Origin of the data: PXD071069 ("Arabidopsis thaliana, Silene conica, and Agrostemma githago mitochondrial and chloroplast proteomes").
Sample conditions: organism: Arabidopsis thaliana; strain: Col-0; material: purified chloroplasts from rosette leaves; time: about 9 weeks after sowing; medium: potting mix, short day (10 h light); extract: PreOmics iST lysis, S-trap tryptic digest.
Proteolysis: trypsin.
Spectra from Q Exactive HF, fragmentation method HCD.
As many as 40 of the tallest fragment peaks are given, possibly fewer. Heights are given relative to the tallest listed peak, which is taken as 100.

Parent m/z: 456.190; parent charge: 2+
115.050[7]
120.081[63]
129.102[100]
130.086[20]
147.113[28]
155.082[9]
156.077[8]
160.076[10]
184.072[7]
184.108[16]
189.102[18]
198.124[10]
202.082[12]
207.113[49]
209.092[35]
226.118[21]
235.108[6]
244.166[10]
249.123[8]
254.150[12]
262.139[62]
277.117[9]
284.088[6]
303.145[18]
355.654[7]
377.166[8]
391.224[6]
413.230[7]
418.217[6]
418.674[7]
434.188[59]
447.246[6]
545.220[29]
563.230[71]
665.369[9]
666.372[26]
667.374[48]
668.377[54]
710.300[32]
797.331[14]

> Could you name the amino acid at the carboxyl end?
That is lysine (K).

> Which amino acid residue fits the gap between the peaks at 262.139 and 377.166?
The gap amounts to 115.027; the matching residue is aspartate (D) at residue mass 115.027.

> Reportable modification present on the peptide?
Nope.

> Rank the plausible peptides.
GGSFEGDDK
Probability: 0.99
Competing matches: -

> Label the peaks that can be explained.
115.050 is b2, 120.081 is immonium F, 129.102 is y1-H2O, 130.086 is y1-NH3, 147.113 is y1, 184.072 is b3-H2O, 202.082 is b3, 207.113 is int(SF-CO), 235.108 is int(SF), 249.123 is int(FE-CO), 262.139 is y2, 277.117 is int(FE), 355.654 is y6++, 377.166 is y3, 418.674 is y8-H2O++, 434.188 is y4, 545.220 is y5-H2O, 563.230 is y5, 710.300 is y6, 797.331 is y7

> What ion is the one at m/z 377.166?
What appears at m/z 377.166 is y3, namely the last 3 residues (DDK), charge 1+.